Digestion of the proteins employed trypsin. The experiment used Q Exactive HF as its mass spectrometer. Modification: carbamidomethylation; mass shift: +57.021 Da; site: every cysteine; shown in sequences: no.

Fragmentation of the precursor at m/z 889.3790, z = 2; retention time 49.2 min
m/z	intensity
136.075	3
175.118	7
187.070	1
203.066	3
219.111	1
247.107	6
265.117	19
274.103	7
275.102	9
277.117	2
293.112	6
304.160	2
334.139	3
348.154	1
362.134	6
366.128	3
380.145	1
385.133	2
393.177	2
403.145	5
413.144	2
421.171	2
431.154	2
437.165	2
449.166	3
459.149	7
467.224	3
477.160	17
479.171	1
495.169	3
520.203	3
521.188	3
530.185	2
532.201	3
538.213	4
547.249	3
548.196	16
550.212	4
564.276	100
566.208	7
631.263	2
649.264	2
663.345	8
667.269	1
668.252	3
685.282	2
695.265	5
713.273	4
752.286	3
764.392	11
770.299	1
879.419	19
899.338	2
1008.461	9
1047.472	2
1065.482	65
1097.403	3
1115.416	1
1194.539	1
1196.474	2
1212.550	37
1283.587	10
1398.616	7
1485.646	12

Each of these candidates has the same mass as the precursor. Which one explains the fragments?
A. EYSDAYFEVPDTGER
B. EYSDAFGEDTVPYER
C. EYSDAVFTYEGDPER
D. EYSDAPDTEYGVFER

B

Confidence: 0.99
Peak assignments: 136.075 is Imm-Y | 175.118 is y1+ | 187.070 is DA internal | 203.066 is SD internal | 219.111 is AF internal | 265.117 is a2+ | 274.103 is SDA internal | 275.102 is b2-H2O+ | 293.112 is b2+ | 304.160 is y2+ | 334.139 is DAF internal | 362.134 is b3-H2O+ | 366.128 is YSD internal | 380.145 is b3+ | 403.145 is GEDT internal | 421.171 is SDAF internal | 437.165 is YSDA internal | 449.166 is FGED internal | 467.224 is y3+ | 477.160 is b4-H2O+ | 495.169 is b4+ | 538.213 is a5+ | 547.249 is y4-NH3+ | 548.196 is b5-H2O+ | 564.276 is y4+ | 566.208 is b5+ | 663.345 is y5+ | 685.282 is a6+ | 695.265 is b6-H2O+ | 713.273 is b6+ | 752.286 is b7-H2O+ | 764.392 is y6+ | 770.299 is b7+ | 879.419 is y7+ | 899.338 is b8+ | 1008.461 is y8+ | 1047.472 is y9-H2O+ | 1065.482 is y9+ | 1097.403 is b10-H2O+ | 1115.416 is b10+ | 1194.539 is y10-H2O+ | 1196.474 is b11-H2O+ | 1212.550 is y10+ | 1283.587 is y11+ | 1398.616 is y12+ | 1485.646 is y13+